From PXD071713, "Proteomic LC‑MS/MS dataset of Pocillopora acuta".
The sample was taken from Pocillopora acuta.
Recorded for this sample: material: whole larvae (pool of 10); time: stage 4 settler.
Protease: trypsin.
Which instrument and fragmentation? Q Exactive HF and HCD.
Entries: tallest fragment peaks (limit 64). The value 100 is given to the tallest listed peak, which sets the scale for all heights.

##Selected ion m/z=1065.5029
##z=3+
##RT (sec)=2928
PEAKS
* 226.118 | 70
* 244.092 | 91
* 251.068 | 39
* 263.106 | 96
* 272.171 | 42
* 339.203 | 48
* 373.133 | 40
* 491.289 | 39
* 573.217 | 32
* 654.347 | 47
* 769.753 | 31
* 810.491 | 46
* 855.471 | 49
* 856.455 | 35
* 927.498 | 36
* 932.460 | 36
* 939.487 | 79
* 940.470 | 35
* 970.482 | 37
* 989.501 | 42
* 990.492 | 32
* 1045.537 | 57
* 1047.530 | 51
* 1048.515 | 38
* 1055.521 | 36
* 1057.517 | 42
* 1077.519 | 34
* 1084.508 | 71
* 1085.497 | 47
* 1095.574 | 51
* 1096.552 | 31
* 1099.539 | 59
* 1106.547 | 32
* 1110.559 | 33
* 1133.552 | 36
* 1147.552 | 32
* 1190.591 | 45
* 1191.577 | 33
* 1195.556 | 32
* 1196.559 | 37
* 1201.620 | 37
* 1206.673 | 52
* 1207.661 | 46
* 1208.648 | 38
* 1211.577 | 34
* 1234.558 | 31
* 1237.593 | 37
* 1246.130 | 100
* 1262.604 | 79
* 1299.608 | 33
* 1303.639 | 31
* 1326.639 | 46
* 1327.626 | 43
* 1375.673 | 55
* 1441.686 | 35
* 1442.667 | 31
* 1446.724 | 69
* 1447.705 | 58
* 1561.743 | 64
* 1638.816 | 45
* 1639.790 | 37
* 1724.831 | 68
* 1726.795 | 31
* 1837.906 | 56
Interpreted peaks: y5 at 491.289 | y8 +HNI at 855.471 | y9 +D at 970.482 | y10 +E at 1099.539 | y11 +Y at 1262.604 | y12 +L at 1375.673 | y13 +A at 1446.724 | y14 +D at 1561.743 | y15 +Y at 1724.831 | y16 +L at 1837.906 | b2 +NE at 244.092 | b3 +E at 373.133 | b5 +EA at 573.217 | int. PQL at 339.203
Best hit: NEEEAEPQLSVMLYDALYEDHNIGVSTK, 90%
Mass error: +3.4 ppm
Backbone bonds with an ion: 13 of 27
Protein: Aminotransferase class V domain-containing protein (pdam_00012627, A0A3M6UCN8)
Residues: 275-302
Precursor neutral mass: 3193.487 Da
Order not shown by the fragments: N1-E2, E4-A5, E6-M12, H21-I23, G24-K28